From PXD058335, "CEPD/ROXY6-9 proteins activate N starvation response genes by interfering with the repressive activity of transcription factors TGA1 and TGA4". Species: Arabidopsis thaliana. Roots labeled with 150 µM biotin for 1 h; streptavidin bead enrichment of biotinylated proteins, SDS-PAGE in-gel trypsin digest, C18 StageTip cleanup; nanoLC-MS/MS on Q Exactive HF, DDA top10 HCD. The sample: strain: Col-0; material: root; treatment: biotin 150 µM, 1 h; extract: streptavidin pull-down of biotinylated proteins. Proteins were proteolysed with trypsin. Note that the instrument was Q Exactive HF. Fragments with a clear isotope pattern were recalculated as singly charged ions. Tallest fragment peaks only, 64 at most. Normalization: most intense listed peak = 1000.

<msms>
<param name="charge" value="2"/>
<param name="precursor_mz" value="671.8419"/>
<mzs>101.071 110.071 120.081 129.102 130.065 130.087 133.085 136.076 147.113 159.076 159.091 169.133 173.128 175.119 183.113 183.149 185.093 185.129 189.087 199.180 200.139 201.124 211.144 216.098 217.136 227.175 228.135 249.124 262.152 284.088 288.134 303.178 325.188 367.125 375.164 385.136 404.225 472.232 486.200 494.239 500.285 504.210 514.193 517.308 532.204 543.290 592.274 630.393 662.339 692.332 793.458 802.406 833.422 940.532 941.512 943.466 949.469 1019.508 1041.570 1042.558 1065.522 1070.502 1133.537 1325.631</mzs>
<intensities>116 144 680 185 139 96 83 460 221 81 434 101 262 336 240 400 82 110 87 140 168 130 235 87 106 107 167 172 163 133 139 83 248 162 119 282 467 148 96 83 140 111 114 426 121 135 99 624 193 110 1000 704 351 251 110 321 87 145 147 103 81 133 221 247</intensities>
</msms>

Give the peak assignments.
175.12 [y1]; 303.18 [y2]; 404.23 [y3]; 517.31 [y4]; 630.39 [y5]; 793.46 [y6]; 940.53 [y7]; 1041.57 [y8]; 500.29 [y4-NH3]; 284.09 [b3-H2O]; 385.14 [b4-H2O]; 532.20 [b5-H2O]; 159.08 [a2]; 101.07 [imm Q]; 120.08 [imm F]; 136.08 [imm Y]

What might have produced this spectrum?
EGDTFYLITQR
Reliability: near certain, 99%